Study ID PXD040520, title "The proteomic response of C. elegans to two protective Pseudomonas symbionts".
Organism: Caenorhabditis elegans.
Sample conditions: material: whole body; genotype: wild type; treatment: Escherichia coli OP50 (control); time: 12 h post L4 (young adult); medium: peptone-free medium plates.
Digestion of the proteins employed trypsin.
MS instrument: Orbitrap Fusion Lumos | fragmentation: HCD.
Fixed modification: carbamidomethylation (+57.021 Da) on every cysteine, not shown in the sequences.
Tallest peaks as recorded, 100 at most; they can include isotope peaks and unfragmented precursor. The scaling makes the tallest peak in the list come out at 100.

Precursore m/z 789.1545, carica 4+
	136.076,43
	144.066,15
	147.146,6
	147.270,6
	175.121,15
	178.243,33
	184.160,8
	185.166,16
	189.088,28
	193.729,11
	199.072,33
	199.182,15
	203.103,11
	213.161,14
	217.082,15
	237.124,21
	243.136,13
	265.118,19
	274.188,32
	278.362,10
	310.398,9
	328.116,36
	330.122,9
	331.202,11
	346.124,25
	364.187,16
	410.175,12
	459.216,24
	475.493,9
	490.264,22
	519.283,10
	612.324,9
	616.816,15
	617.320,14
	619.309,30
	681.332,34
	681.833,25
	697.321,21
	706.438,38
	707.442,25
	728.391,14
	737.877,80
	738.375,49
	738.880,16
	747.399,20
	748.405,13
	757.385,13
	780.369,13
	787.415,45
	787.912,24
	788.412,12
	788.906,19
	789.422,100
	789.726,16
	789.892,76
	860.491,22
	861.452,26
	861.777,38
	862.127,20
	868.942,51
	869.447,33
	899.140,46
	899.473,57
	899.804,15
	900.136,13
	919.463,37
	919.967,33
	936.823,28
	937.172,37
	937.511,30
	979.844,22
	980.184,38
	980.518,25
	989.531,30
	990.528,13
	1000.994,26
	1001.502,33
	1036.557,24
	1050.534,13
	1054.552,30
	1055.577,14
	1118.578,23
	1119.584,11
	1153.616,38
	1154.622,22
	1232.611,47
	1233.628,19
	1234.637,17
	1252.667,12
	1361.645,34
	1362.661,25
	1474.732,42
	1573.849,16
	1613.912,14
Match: DTELIRPQTVYTYVLENEELKESEVR, probability 99%
Theoretical neutral mass: 3152.5877 Da
Error: +0.4 ppm
Matched intensity: 68%
Cleavages seen: 21 of 25
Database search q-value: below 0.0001
From protein: Vitellogenin-2 (vit-2, P05690)
Protein positions: 231-256
Protein's organism: Caenorhabditis elegans
Neutral mass: 3152.589 Da
Residues the ladder does not order: D1-T2, P7-T9, S23-E24
Explained peaks:
136.076 imm. Y
175.121 y1
185.166 VL-CO internal
189.088 a2
199.072 b2-H2O
213.161 VL internal
217.082 b2
237.124 y4-NH3++
243.136 EL internal
265.118 YT internal
274.188 y2
328.116 b3-H2O
346.124 b3
364.187 TVY internal
459.216 b4
490.264 y4
616.816 y10++
617.320 y10++ iso1
619.309 y5
681.332 y11++
681.833 y11++ iso1
728.391 b6
737.877 y12++
738.375 y12++ iso1
738.880 y12++ iso2
747.399 y6
748.405 y6 iso1
787.415 y13++
787.912 y13++ iso1
788.412 y13++ iso2
860.491 y7
861.452 y21+++
868.942 y14++
869.447 y14++ iso1
899.140 y22+++
899.473 y22+++ iso1
899.804 y22+++ iso2
900.136 y22+++ iso3
919.463 y15++
919.967 y15++ iso1
936.823 y23+++
979.844 y24+++
980.184 y24+++ iso1
980.518 y24+++ iso2
989.531 y8
990.528 y8 iso1
1000.994 y16++
1001.502 y16++ iso1
1036.557 b9-H2O
1050.534 y17++
1054.552 b9
1118.578 y9
1119.584 y9 iso1
1153.616 b10
1154.622 b10 iso1
1232.611 y10
1361.645 y11
1474.732 y12